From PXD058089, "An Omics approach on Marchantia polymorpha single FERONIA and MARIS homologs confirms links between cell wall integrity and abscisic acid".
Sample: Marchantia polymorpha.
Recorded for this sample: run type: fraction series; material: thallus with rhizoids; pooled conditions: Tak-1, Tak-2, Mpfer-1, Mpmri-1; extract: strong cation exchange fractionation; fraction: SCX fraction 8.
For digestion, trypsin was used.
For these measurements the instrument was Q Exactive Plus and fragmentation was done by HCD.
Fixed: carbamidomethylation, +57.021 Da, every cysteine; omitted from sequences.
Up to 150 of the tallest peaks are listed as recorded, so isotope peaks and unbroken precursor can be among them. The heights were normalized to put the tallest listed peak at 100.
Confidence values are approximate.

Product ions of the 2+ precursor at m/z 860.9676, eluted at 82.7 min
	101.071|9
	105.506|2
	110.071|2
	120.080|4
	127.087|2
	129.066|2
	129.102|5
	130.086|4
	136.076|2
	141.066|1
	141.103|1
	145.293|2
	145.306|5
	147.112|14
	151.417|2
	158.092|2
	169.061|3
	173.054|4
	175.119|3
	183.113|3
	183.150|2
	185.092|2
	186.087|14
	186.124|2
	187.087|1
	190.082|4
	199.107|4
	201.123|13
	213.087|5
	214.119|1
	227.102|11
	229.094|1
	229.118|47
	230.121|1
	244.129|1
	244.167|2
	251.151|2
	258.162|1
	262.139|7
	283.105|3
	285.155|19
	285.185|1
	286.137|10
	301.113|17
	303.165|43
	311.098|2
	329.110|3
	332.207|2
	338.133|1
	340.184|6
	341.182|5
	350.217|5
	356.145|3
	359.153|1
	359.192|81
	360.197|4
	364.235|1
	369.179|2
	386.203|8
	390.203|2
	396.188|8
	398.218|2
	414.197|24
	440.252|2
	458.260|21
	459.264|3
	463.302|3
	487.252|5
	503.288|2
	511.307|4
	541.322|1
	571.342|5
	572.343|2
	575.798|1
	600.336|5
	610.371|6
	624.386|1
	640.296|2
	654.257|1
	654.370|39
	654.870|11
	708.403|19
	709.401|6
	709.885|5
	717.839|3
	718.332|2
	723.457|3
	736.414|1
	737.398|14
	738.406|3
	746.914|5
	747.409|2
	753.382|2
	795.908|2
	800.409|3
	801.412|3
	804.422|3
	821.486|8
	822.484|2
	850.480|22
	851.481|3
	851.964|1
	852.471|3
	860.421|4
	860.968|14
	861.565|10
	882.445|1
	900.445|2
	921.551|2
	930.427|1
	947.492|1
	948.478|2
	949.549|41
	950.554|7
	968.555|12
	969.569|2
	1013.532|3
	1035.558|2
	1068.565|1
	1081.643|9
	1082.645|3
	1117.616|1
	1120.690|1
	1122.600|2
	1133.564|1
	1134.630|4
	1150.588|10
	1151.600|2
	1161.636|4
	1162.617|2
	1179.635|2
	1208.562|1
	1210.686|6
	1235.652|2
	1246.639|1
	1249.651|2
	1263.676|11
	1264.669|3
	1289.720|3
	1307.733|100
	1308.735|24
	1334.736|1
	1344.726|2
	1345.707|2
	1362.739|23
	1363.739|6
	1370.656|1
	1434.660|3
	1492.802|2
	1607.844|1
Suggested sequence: LDGQPELFIHIVPDK
Reliability: 0.99
Other contenders: n/a
PTMs: none | Chemical formula: C80H125N19O23 | Theoretical neutral mass: 1719.9196 Da | Mass error: +0.6 ppm | Explained intensity: 73% | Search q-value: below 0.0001 | Residues the ladder does not order: none
Ion assignments: y11+ (1307.733); y3+ (359.192); b2+ (229.118); y11++ (654.370); y11+ M+1 (1308.735); b4+ (414.197); b12+ (1362.739); y4+ (458.260); y6+ (708.403); int. DGQ (301.113); y1+ (147.112); parent++ (860.968); int. GQ (186.087); int. PELFIH (737.398); a2+ (201.123); y8+ (968.555); b11+ (1263.676); y11++ M+1 (654.870); int. PE (227.102); b3+ (286.137); b10+ (1150.588); imm. Q (101.071); y9+ (1081.643); a4+ (386.203); b4-H2O+ (396.188); y7+ (821.486); y2+ (262.139); y10+ (1210.686); int. PEL (340.184); b12+ M+1 (1363.739); y6+ M+1 (709.401); y13++ (746.914); y3-H2O+ (341.182); y12-NH3++ (709.885); int. HIV (350.217); y1-H2O+ (129.102); y5+ (571.342); int. PELF (487.252); int. PELFI (600.336); int. PD (213.087); imm. F (120.080); y1-NH3+ (130.086); int. PE-CO (199.107); int. DG (173.054); y3+ M+1 (360.197); int. PELFIH M+1 (738.406); y14++ (804.422); y11-H2O+ (1289.720); b9+ (1013.532); int. IHIV (463.302); b11+ M+1 (1264.669); y9+ M+1 (1082.645); y4+ M+1 (459.264); b12-NH3+ (1345.707); y7+ M+1 (822.484); y5+ M+1 (572.343); int. ELFI (503.288); b10+ M+1 (1151.600); imm. H (110.071); y4-H2O+ (440.252); int. ELF (390.203); b6+ (640.296); int. GQ-CO (158.092); b8+ (900.445); y14-NH3++ (795.908); b7+ (753.382); y13+ (1492.802); y13++ M+1 (747.409); int. PD-CO (185.092); int. IH (251.151); int. FIH (398.218); b12-H2O+ (1344.726); a12+ (1334.736); y9++ (541.322); y2-H2O+ (244.129); b10++ (575.798); y14+ (1607.844); b2+ M+1 (230.121); b10-NH3+ (1133.564); int. IHI (364.235); parent-H2O++ (851.964); b11-NH3+ (1246.639)